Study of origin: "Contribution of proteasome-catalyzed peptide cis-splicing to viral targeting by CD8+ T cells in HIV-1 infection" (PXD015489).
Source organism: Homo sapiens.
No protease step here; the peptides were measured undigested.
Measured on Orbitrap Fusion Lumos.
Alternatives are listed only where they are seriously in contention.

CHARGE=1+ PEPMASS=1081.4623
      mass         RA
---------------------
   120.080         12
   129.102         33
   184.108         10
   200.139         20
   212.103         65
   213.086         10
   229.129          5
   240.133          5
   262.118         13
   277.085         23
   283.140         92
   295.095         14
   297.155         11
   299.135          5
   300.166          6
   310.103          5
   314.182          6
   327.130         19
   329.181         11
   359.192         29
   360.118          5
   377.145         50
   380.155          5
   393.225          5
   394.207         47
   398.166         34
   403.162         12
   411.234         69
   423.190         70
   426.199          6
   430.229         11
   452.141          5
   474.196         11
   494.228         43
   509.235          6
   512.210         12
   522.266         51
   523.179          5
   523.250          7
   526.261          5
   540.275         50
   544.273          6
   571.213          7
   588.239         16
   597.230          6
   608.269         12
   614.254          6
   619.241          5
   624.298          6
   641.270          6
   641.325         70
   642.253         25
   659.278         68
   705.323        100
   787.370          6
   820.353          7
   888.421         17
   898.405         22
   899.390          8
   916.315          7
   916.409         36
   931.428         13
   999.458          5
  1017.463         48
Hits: {"FNDPNAKEM(+15.99)": "99%"}
Modifications: oxidation on M9
Calculated mass: 1080.4546 Da
Error: +0.4 ppm
Bonds covered: 7 of 8
Protein match: Zinc finger RNA-binding protein (ZFR, Q96KR1)
Observed mass: 1080.455 Da
Assigned peaks: 295.095 y2, 423.190 y3, 494.228 y4, 608.269 y5, 705.323 y6, 820.353 y7, 262.118 b2, 377.145 b3, 474.196 b4, 588.239 b5, 659.278 b6, 787.370 b7, 916.409 b8, 277.085 y2-H2O, 359.192 y3-CH4SO, 430.229 y4-CH4SO, 544.273 y5-CH4SO, 641.325 y6-CH4SO, 571.213 b5-NH3, 641.270 b6-H2O, 642.253 b6-NH3, 898.405 b8-H2O, 899.390 b8-NH3, 888.421 a8, 1017.463 precursor-CH4SO, 283.140 int PNA, 314.182 int NAK, 327.130 int NDP, 329.181 int AKE, 398.166 int DPNA, 411.234 int PNAK, 540.275 int PNAKE, 120.080 imm. F